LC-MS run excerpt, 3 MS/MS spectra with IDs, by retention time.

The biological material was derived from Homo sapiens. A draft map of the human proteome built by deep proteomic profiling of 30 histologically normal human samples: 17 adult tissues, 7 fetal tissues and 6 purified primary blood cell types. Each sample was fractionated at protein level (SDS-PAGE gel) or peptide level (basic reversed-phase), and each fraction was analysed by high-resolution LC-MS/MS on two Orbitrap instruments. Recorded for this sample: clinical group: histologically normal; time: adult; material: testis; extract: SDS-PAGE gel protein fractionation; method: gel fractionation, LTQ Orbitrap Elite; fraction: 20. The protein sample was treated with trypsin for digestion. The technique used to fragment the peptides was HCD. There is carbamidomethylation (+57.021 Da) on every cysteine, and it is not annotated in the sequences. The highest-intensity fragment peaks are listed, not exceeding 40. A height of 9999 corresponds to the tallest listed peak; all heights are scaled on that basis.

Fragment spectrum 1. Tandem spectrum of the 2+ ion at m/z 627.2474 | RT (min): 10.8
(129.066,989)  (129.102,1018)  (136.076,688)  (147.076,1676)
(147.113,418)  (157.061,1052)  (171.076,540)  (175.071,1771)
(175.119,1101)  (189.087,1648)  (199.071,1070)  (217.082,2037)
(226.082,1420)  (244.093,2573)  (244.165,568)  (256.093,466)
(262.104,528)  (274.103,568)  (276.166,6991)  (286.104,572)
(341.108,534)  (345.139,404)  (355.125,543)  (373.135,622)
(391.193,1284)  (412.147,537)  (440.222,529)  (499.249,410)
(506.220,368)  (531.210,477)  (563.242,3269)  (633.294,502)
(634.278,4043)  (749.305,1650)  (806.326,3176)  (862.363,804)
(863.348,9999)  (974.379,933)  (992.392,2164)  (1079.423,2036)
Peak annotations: 129.066 -> int(AG); 147.076 -> a(2); 157.061 -> b(2)-H2O; 175.071 -> b(2); 175.119 -> y(1); 189.087 -> int(SE-CO); 199.071 -> int(SE-H2O); 217.082 -> int(SE); 244.093 -> b(3)-H2O; 256.093 -> int(SEG-H2O); 262.104 -> b(3); 274.103 -> int(SEG); 276.166 -> y(2); 373.135 -> b(4)-H2O; 391.193 -> y(3); 506.220 -> y(4); 531.210 -> y(11)-H2O 2+; 563.242 -> y(5); 634.278 -> y(6); 749.305 -> y(7); 806.326 -> y(8); 863.348 -> y(9); 974.379 -> y(10)-H2O; 992.392 -> y(10); 1079.423 -> y(11)
Matches:
  SSSEGGDAGN(deam)DTR, probability 99%
Backbone bonds with an ion: 11 of 12
Protein match: Hepatoma-derived growth factor-related protein 3 (HDGFL3, Q9Y3E1)
Residues: 178-190

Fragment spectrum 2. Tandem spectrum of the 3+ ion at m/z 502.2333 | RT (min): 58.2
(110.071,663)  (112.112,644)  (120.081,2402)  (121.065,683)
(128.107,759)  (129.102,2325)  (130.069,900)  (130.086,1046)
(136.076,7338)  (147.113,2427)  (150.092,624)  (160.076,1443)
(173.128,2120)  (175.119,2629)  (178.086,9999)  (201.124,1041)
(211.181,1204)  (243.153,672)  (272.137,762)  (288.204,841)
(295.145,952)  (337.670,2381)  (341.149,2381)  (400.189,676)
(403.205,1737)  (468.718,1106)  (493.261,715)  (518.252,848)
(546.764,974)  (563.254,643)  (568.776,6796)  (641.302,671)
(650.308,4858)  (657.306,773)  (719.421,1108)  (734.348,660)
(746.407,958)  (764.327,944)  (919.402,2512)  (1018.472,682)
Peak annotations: 120.081 -> F immonium; 136.076 -> Y immonium; 173.128 -> int(TV-CO); 175.119 -> y(1); 178.086 -> a(1); 201.124 -> int(TV); 272.137 -> y(2)-NH3; 337.670 -> y(5) 2+; 341.149 -> a(2); 403.205 -> y(3); 468.718 -> y(7) 2+; 518.252 -> y(8) 2+; 568.776 -> y(9) 2+; 641.302 -> y(10)-H2O 2+; 650.308 -> y(10) 2+; 657.306 -> y(5)-NH3; 919.402 -> y(7)-NH3; 1018.472 -> y(8)-NH3
Matches:
  (ac)-YYTVFDRDNNR, probability 99%
Backbone bonds with an ion: 7 of 10
Protein match: Cathepsin D (CTSD, P07339)
Residues: 393-403

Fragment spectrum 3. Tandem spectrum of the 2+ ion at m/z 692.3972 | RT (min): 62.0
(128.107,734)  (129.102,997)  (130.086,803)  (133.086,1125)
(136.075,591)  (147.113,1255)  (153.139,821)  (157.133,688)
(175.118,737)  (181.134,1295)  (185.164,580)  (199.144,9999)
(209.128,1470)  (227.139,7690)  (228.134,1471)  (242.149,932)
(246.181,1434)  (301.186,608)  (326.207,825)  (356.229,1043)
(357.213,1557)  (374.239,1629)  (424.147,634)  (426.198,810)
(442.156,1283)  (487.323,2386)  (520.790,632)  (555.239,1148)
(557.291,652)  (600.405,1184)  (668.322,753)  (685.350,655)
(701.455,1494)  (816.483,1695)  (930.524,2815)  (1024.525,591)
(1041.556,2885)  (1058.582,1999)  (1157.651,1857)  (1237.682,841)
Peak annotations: 129.102 -> y(1)-H2O; 130.086 -> y(1)-NH3; 147.113 -> y(1); 199.144 -> a(2); 209.128 -> b(2)-H2O; 227.139 -> b(2); 228.134 -> int(VQ); 242.149 -> int(LQ); 246.181 -> y(2); 326.207 -> b(3); 356.229 -> y(3)-H2O; 357.213 -> y(3)-NH3; 374.239 -> y(3); 487.323 -> y(4); 520.790 -> y(9)-H2O 2+; 600.405 -> y(5); 701.455 -> y(6); 816.483 -> y(7); 930.524 -> y(8); 1041.556 -> y(9)-NH3; 1058.582 -> y(9); 1157.651 -> y(10); 1237.682 -> b(11)
Matches:
  (ac)-ALVQNDTLLQVK, probability 99%
Backbone bonds with an ion: 10 of 11
Protein match: Histone H1.10 (H1-10, Q92522)
Residues: 95-106